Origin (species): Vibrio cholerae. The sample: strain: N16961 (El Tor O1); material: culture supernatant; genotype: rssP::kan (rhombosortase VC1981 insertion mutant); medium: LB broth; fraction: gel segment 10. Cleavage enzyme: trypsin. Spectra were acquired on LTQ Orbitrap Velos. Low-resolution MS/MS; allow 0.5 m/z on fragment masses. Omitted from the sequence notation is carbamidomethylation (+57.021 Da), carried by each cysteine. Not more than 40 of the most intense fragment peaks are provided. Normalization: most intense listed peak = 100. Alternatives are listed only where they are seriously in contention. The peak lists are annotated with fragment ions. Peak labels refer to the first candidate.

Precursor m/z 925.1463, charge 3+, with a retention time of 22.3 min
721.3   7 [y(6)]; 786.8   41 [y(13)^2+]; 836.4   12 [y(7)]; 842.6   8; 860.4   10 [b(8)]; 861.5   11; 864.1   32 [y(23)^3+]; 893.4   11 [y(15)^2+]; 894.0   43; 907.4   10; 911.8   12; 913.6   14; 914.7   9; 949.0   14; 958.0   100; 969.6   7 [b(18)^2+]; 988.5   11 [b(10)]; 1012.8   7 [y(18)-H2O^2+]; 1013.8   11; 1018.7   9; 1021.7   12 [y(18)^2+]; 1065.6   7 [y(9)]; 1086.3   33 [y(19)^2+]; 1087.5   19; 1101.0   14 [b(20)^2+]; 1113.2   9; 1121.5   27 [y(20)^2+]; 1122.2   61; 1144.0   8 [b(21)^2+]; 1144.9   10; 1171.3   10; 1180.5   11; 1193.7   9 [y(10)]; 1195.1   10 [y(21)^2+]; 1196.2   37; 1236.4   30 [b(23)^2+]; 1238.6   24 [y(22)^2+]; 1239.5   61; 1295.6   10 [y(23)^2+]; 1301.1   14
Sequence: ALISFAEQGATIHLQQTQDFSAIQR (confidence 0.99)
PTMs: none
Precursor error: -0.9 ppm
Matched intensity: 41%
Backbone bonds with an ion: 16 of 24
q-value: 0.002
Taxon: Vibrio cholerae